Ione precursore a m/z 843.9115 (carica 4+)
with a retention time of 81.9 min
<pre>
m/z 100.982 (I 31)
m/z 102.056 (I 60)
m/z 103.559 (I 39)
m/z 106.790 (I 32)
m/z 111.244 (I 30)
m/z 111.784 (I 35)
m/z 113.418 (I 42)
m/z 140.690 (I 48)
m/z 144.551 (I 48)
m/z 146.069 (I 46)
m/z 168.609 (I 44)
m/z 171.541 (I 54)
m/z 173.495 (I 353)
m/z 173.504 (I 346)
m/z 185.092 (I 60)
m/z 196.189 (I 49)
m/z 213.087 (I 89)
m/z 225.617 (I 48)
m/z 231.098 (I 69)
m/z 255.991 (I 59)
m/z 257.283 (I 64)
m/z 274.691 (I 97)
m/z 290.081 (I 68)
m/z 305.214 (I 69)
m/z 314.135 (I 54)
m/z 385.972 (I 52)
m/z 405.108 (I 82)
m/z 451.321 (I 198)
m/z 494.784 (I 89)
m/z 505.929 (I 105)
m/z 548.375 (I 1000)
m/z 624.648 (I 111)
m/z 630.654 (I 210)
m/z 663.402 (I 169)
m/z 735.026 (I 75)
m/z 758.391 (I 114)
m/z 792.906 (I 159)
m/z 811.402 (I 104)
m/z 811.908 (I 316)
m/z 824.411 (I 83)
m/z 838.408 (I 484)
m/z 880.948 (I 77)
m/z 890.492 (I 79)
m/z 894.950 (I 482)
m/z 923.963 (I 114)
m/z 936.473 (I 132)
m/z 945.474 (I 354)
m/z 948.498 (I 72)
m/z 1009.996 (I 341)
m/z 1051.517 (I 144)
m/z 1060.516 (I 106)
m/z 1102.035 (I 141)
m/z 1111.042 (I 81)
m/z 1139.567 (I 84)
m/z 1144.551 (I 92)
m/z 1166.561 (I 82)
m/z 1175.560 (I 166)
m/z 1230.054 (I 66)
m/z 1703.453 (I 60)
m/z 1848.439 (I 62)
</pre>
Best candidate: [TMTpro]-ELENRPQENTC[Carbamidomethyl]ITETTEAC[Carbamidomethyl]EDPK[TMTpro] 0.99
PTMs: a TMTpro tag on the N-terminus, carbamidomethylation on C11, carbamidomethylation on C19 and a TMTpro tag on K23
Error: +1.9 ppm
Cleavages seen: 11 of 22
Protein: DnaJ homolog subfamily C member 21 (Dnajc21, E9Q8D0)
Neutral mass: 3371.617 Da
Order not shown by the fragments: E1-T10, A18-E20
Fragment assignments: 548.375 (y2+), 838.408 (b11++), 894.950 (b12++), 945.474 (b13++), 1009.996 (b14++), 451.321 (y1+), 663.402 (y3+), 1175.560 (b17++), 1051.517 (b15-H2O++), 1102.035 (b16-H2O++), 936.473 (b13-H2O++), 758.391 (b10++), 1060.516 (b15++), 274.691 (y2++), 213.087 (int. DP), 1166.561 (b17-H2O++), 405.108 (int. C[Carbamidomethyl]ED), 1111.042 (b16++), 231.098 (int. TE), 305.214 (intact tag), 290.081 (int. C[Carbamidomethyl]E), 102.056 (imm(E)), 185.092 (int. DP-CO)

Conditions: Material from Mus musculus was analysed. Cells lysed in 2% SDS/TCEP buffer with protease and phosphatase inhibitors, boiled, clarified; protein digested and analysed by LC-MS/MS on an Orbitrap Fusion, likely isobaric-labelled multiplexes with peptide fractions. Proteins were subjected to digestion with trypsin. For these measurements the instrument was Orbitrap Fusion and fragmentation was done by HCD.